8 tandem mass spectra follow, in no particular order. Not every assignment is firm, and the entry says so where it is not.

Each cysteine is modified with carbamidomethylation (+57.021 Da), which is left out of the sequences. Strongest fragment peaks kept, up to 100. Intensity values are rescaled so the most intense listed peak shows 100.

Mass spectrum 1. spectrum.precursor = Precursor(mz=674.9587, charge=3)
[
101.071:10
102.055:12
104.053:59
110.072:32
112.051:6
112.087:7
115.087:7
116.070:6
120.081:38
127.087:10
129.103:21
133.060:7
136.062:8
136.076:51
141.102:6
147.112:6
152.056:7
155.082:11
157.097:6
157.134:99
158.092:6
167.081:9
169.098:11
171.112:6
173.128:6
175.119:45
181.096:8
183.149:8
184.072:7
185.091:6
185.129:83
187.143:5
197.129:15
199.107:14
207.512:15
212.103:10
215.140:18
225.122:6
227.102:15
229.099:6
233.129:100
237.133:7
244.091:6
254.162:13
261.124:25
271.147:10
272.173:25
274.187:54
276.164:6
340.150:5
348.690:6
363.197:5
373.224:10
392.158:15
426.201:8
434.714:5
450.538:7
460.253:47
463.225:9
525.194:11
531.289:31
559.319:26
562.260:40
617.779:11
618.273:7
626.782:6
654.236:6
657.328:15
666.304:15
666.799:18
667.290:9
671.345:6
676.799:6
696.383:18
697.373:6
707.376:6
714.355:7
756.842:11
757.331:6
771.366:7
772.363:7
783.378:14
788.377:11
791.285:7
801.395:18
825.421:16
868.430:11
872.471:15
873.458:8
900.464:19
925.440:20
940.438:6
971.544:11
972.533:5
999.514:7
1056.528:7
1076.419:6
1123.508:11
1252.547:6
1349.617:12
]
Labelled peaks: 175.119 is y1 +R, 274.187 is y2 +V, 460.253 is y4 +GE, 559.319 is y5 +V, 696.383 is y6 +H, 348.690 is y6++, 825.421 is y7 +E, 940.438 is y8 +D, 185.129 is b2 +AI, 158.092 is y1-NH3, 1123.508 is y10-H3PO4, 562.260 is y10-H3PO4++, 1252.547 is y11-H3PO4, 626.782 is y11-H3PO4++, 1349.617 is y12-H3PO4, 756.842 is y13-H3PO4++, 157.134 is a2, 129.103 is int VG-CO, 157.097 is int VG, 199.107 is int PE-CO, 227.102 is int PE, 229.099 is int MP, 233.129 is int PY-CO, 237.133 is int HV, 261.124 is int PY, 102.055 is imm(E), 104.053 is imm(M), 110.072 is imm(H), 112.087 is imm(R-NH3), 136.076 is imm(Y)
Best hit: AIMPYPES(+79.97)NDEHVGEVR [almost certain, 99%]
Backbone bonds with an ion: 8 of 16
Protein: N amino acid transport system protein (mtr, P38680)
Observed mass: 2021.854 Da

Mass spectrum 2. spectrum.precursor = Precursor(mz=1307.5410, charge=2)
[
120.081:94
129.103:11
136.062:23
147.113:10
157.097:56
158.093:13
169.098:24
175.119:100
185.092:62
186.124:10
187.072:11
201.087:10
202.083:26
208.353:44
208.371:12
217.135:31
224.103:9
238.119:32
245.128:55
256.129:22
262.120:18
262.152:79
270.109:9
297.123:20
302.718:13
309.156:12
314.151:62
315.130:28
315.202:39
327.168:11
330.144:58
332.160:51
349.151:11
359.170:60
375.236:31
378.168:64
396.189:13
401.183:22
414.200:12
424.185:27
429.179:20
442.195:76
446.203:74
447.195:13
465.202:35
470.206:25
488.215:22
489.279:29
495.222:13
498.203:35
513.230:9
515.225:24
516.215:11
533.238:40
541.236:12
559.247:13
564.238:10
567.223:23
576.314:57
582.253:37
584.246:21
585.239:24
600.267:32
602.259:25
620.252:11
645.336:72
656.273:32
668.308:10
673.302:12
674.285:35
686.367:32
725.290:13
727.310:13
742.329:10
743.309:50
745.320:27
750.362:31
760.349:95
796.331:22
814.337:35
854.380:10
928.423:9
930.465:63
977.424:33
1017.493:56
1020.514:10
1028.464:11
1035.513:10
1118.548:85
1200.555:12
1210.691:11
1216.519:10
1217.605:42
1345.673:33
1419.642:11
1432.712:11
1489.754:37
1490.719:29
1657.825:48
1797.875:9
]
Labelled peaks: 175.119 is y1 +R, 262.152 is y2 +S, 375.236 is y3 +L, 489.279 is y4 +N, 656.273 is y5 +S(+79.97), 743.309 is y6 +S, 1216.519 is y11, 185.092 is b2 +SP, 332.160 is b3 +F, 446.203 is b4 +N, 533.238 is b5 +S, 158.093 is y1-NH3, 245.128 is y2-NH3, 645.336 is y6-H3PO4, 725.290 is y6-H2O, 930.465 is y9-H3PO4, 1017.493 is y10-H3PO4, 1118.548 is y11-H3PO4, 1217.605 is y12-H3PO4, 1345.673 is y14-H3PO4, 1432.712 is y15-H3PO4, 1657.825 is y18-H3PO4, 314.151 is b3-H2O, 429.179 is b4-NH3, 515.225 is b5-H2O, 516.215 is b5-NH3, 602.259 is b6-H2O, 673.302 is b7-H2O, 674.285 is b7-NH3, 928.423 is b10-H3PO4, 157.097 is a2, 169.098 is int PA, 202.083 is int NS, 262.120 is int FN, 349.151 is int FNS, 359.170 is int PFN, 120.081 is imm(F)
Best hit: SPFNSSAS(+79.97)PAGSGAVTSGLDSS(+79.97)NLSR picked at isotope +1 [about even, 50%]; SPFNSSAS(+79.97)PAGSGAVTSGLDS(+79.97)SNLSR picked at isotope +1 [less likely, 35%]; SPFNSS(+79.97)ASPAGSGAVTSGLDSS(+79.97)NLSR picked at isotope +1 [less likely, 10%]; SPFNSS(+79.97)ASPAGSGAVTSGLDS(+79.97)SNLSR picked at isotope +1 [less likely, 5%]
Protein: INSIG domain-containing protein (NCU07869, Q7SBU0)
Observed mass: 2613.067 Da (M+1 peak)

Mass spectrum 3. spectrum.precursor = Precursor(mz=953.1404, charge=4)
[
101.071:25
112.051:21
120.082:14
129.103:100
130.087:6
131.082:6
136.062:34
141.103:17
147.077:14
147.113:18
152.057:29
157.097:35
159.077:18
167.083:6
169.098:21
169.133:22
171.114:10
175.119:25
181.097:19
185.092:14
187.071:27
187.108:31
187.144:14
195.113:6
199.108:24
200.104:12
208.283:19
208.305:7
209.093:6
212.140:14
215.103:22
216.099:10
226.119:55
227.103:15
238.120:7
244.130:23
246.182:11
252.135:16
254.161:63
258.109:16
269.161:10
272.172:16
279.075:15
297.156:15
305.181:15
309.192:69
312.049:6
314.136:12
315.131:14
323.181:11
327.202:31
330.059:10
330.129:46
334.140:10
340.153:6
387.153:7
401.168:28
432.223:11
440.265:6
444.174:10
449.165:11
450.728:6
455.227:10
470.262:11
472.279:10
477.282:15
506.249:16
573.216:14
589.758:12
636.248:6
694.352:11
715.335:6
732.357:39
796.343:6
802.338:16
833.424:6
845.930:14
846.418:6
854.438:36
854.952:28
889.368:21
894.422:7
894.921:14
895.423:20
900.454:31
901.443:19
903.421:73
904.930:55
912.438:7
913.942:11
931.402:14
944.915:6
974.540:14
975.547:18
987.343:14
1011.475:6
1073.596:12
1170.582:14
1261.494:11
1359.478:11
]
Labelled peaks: 147.113 is y1 +K, 305.181 is y3 +GT, 506.249 is y5 +SN, 732.357 is y7 +PE, 900.454 is y9 +PA, 450.728 is y9++, 589.758 is y11++ +PT(+79.97), 187.071 is b2 +DA, 315.131 is b3 +Q, 444.174 is b4 +E, 573.216 is b5 +E, 129.103 is y1-H2O, 130.087 is y1-NH3, 715.335 is y7-NH3, 889.368 is y18-H3PO4++, 159.077 is a2, 101.071 is imm(Q)
Best hit: DAQEEVEAPVPEDSHNADETAGSAT(+79.97)PT(+79.97)PAPESNGTK picked at isotope +1 [about even, 40%]; DAQEEVEAPVPEDSHNADETAGS(+79.97)ATPT(+79.97)PAPESNGTK picked at isotope +1 [less likely, 15%]; DAQEEVEAPVPEDS(+79.97)HNADETAGSATPT(+79.97)PAPESNGTK picked at isotope +1 [less likely, 10%]; DAQEEVEAPVPEDSHNADET(+79.97)AGSATPT(+79.97)PAPESNGTK picked at isotope +1 [less likely, 10%]
Observed mass: 3808.532 Da (M+1 peak)

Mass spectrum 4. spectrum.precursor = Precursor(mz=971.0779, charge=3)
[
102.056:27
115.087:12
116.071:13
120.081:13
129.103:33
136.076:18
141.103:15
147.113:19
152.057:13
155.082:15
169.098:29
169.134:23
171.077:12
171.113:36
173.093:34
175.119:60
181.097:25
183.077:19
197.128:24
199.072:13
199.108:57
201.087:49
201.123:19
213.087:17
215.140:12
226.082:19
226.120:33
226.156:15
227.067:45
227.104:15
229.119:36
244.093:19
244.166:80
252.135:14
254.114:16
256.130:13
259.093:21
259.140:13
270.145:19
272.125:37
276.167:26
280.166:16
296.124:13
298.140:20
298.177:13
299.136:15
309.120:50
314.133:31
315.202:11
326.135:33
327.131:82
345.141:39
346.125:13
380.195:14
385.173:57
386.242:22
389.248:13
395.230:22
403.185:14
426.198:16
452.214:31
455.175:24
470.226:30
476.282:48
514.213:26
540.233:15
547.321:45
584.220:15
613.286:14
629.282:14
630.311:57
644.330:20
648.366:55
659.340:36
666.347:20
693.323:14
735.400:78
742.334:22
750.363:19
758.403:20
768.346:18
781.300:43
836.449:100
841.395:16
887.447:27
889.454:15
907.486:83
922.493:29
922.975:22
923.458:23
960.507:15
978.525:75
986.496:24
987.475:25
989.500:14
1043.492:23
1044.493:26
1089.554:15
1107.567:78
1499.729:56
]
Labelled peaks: 175.119 is y1 +R, 276.167 is y2 +T, 389.248 is y3 +L, 476.282 is y4 +S, 547.321 is y5 +A, 648.366 is y6 +T, 735.400 is y7 +S, 836.449 is y8 +T, 907.486 is y9 +A, 978.525 is y10 +A, 1107.567 is y11 +E, 201.087 is b2 +EA, 272.125 is b3 +A, 470.226 is b5 +PT, 666.347 is b7 +PV, 259.140 is y2-NH3, 960.507 is y10-H2O, 1089.554 is y11-H2O, 659.340 is y13-H2O++, 183.077 is b2-H2O, 254.114 is b3-H2O, 452.214 is b5-H2O, 102.056 is a1, 173.093 is a2, 252.135 is int APT-H2O, 270.145 is int APT, 280.166 is int TPV-H2O, 298.177 is int TPV, 395.230 is int PTPV
Best hit: EAAPTPVTS(+79.97)EDSET(+79.97)EVEAATSTASLTR picked at isotope +1 [less likely, 25%]; EAAPTPVTSEDS(+79.97)ET(+79.97)EVEAATSTASLTR picked at isotope +1 [less likely, 20%]; EAAPTPVTS(+79.97)EDS(+79.97)ETEVEAATSTASLTR picked at isotope +1 [less likely, 20%]; EAAPTPVT(+79.97)SEDSET(+79.97)EVEAATSTASLTR picked at isotope +1 [less likely, 10%]
Observed mass: 2910.212 Da (M+1 peak)

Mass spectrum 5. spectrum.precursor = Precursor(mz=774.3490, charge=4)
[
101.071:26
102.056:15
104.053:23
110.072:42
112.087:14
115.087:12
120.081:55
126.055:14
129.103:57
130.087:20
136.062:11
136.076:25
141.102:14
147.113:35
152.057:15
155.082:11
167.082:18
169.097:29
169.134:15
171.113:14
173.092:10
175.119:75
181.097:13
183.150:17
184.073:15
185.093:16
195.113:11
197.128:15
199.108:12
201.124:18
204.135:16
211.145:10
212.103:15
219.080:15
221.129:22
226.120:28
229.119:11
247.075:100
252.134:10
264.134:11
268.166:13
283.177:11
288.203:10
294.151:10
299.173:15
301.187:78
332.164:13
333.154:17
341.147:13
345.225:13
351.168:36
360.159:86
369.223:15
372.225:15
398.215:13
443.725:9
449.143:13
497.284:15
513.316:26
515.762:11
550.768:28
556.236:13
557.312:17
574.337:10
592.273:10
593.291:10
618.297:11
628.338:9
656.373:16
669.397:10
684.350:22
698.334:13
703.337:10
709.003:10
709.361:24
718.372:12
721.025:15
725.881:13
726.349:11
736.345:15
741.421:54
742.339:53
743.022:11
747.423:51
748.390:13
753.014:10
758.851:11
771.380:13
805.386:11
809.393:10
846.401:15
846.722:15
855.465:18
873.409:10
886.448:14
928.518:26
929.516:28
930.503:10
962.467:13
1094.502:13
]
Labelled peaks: 147.113 is y1 +K, 204.135 is y2 +G, 301.187 is y3 +P, 372.225 is y4 +A, 809.393 is y8, 247.075 is b2 +MD, 360.159 is b3 +I, 129.103 is y1-H2O, 130.087 is y1-NH3, 283.177 is y3-H2O, 219.080 is a2, 332.164 is a3, 226.120 is int APG, 449.143 is int PPSS(+79.97), 101.071 is imm(Q), 102.056 is imm(E), 104.053 is imm(M), 110.072 is imm(H), 112.087 is imm(R-NH3)
Best hit: MDIVPPSS(+79.97)PPRPGQVDDADTEHDGQAPGK picked at isotope +1 [about even, 60%]; MDIVPPS(+79.97)SPPRPGQVDDADTEHDGQAPGK picked at isotope +1 [less likely, 15%]; MDIVPPSSPPRPGQVDDADT(+79.97)EHDGQAPGK picked at isotope +1 [less likely, 10%]
Protein: Postreplication repair E3 ubiquitin-protein ligase rad18 (uvs-2, P33288)
Observed mass: 3093.367 Da (M+1 peak)

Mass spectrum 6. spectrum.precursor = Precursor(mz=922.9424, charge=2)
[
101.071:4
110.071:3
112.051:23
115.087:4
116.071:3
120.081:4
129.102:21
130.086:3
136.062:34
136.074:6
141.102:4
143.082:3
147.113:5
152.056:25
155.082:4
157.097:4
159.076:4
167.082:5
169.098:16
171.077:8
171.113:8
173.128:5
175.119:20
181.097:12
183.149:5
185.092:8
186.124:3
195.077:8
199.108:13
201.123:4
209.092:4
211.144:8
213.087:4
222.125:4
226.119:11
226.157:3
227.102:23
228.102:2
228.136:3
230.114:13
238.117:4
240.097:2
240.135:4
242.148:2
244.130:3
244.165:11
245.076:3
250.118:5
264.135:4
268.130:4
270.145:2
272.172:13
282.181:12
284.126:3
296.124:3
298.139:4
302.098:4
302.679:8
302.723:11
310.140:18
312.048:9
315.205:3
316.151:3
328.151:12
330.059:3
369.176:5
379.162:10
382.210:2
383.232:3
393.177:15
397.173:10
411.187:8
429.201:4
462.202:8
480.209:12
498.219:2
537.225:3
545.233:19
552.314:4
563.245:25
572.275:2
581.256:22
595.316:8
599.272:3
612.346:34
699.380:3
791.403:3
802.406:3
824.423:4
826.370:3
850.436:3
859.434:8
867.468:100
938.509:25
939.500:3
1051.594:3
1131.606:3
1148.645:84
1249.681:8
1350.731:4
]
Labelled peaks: 175.119 is y1 +R, 612.346 is y6, 699.380 is y7 +S, 867.468 is y9 +PA, 938.509 is y10 +A, 1051.594 is y11 +L, 1148.645 is y12 +P, 1249.681 is y13 +T, 1350.731 is y14 +T, 595.316 is y6-NH3, 850.436 is y9-NH3, 1131.606 is y12-NH3, 171.077 is b2-H3PO4, 268.130 is b3-H3PO4, 397.173 is b4-H3PO4, 498.219 is b5-H3PO4, 599.272 is b6-H3PO4, 226.119 is int ATA-H2O, 240.135 is int APA, 244.130 is int ATA, 270.145 is int PAT, 282.181 is int PLA, 310.140 is int PET-H2O, 328.151 is int PET, 383.232 is int TPLA, 429.201 is int PETT
Best hit: ST(+79.97)PETTPLAPASPPATAR [about even, 50%]; S(+79.97)TPETTPLAPASPPATAR [about even, 45%]
Protein: Uncharacterized protein (NCU04742, Q7S6G4)
Observed mass: 1843.870 Da

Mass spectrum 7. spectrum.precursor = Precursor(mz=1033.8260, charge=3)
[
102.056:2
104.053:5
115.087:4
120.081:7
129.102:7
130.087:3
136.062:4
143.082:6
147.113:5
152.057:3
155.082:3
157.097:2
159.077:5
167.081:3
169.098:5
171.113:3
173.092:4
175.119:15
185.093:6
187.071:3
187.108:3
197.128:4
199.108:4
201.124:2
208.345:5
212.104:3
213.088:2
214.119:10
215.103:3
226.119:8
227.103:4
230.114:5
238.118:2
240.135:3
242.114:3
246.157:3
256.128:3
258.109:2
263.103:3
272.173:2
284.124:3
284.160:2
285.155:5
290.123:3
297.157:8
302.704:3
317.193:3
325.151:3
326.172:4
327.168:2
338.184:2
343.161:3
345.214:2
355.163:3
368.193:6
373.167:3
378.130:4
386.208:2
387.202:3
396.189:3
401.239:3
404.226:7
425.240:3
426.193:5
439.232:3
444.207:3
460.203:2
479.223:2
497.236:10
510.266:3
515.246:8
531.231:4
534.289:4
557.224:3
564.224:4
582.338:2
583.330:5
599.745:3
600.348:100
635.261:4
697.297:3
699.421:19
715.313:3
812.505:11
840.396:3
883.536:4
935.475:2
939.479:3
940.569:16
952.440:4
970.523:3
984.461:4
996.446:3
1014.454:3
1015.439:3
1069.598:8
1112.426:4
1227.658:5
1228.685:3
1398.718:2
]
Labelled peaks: 175.119 is y1 +R, 246.157 is y2 +A, 317.193 is y3 +A, 404.226 is y4 +S, 600.348 is y6 +PV, 699.421 is y7 +V, 812.505 is y8 +L, 883.536 is y9 +A, 940.569 is y10 +G, 1069.598 is y11 +E, 1227.658 is y13 +GT, 1398.718 is y15 +GN, 386.208 is y4-H2O, 387.202 is y4-NH3, 582.338 is y6-H2O, 583.330 is y6-NH3, 531.231 is b6-H2O, 115.087 is int AA-CO, 143.082 is int AA, 155.082 is int PG, 159.077 is int SA, 169.098 is int VS-H2O, 173.092 is int AT, 187.071 is int EG, 187.108 is int VS, 197.128 is int VP, 212.104 is int ATG-H2O, 214.119 is int AAA, 226.119 is int PGA, 230.114 is int ATG, 258.109 is int EGA, 284.160 is int PVS, 285.155 is int AAAA, 297.157 is int PGAA, 368.193 is int PGAAA, 439.232 is int PGAAAA, 102.056 is imm(E), 104.053 is imm(M)
Best hit: MSATGTTT(+79.97)PGAAAAAATTSGNGTEGALVPVSAAR picked at isotope +1 [about even, 45%]; MSATGTT(+79.97)TPGAAAAAATTSGNGTEGALVPVSAAR picked at isotope +1 [less likely, 15%]; MSAT(+79.97)GTTTPGAAAAAATTSGNGTEGALVPVSAAR picked at isotope +1 [less likely, 10%]; MSATGT(+79.97)TTPGAAAAAATTSGNGTEGALVPVSAAR picked at isotope +1 [less likely, 10%]
Observed mass: 3098.456 Da (M+1 peak)

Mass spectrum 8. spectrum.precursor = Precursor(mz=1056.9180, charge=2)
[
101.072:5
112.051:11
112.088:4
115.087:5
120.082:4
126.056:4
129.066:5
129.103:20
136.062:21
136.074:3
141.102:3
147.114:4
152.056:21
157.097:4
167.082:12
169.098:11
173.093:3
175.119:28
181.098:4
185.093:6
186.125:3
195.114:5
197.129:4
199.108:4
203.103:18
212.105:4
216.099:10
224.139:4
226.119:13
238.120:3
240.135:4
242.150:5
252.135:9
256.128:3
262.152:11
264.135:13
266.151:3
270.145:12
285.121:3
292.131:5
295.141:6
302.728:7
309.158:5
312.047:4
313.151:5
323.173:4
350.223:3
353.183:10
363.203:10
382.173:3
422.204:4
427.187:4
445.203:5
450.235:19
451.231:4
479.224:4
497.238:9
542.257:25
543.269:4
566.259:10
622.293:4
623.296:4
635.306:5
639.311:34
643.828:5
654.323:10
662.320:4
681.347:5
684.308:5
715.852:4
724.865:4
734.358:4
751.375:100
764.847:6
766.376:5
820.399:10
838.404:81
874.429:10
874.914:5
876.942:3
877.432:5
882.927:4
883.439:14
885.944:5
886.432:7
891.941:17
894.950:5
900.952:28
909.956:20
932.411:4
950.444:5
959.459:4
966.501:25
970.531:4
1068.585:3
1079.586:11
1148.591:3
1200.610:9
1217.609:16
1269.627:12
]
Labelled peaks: 175.119 is y1 +R, 262.152 is y2 +S, 363.203 is y3 +T, 450.235 is y4 +S, 654.323 is y6 +GF, 751.375 is y7 +P, 838.404 is y8 +S, 966.501 is y9 +K, 1079.586 is y10 +I, 820.399 is y8-H2O, 270.145 is b3-H3PO4, 292.131 is int GFS, 112.088 is imm(R-NH3), 120.082 is imm(F)
Best hit: S(+79.97)SLTSGSS(+79.97)S(+79.97)IKSPGFSTSR [less likely, 15%]; S(+79.97)SLT(+79.97)SGSS(+79.97)SIKSPGFSTSR [less likely, 15%]; S(+79.97)SLTSGS(+79.97)SS(+79.97)IKSPGFSTSR [less likely, 10%]; S(+79.97)SLTS(+79.97)GSS(+79.97)SIKSPGFSTSR [less likely, 10%]
Observed mass: 2111.821 Da

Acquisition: The biological source of the sample is Neurospora crassa. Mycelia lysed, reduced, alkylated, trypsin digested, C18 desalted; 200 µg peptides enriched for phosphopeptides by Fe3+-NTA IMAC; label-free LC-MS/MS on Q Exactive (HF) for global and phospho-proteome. The proteins underwent trypsin digestion.